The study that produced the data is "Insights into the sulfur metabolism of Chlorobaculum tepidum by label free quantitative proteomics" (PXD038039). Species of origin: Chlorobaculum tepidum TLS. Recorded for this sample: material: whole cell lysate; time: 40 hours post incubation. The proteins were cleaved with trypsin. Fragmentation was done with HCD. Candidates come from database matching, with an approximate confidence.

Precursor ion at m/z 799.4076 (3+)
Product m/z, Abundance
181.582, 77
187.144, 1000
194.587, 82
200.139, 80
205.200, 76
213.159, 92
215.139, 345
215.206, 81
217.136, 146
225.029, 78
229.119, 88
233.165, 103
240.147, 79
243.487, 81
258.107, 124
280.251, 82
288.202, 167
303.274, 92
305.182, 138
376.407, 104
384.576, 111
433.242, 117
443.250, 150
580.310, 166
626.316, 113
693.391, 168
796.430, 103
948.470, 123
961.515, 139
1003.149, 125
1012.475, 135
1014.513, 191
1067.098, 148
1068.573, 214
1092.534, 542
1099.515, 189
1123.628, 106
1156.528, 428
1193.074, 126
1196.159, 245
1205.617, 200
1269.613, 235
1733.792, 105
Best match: TILDVSGAEQLLGSGDM[Oxidation]LFQSAK
Certainty: 99%
Alternative assignments: none found
Error: +2.9 ppm; Explained intensity: 59%; Cleavages seen: 11 of 22; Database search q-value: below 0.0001; From protein: DNA translocase FtsK (ftsK, Q8KBK0); Residues: 651-673; Species: Chlorobaculum tepidum
Ion assignments:
187.144: a2
200.139: y2-H2O
215.139: b2
229.119: internal LD
258.107: internal EQ
305.182: y3
433.242: y4
443.250: b4
580.310: y5
693.391: y6
1012.475: y9
1014.513: b10
1092.534: y11-CH4SO
1099.515: y10
1156.528: y11
1205.617: y12-CH4SO
1269.613: y12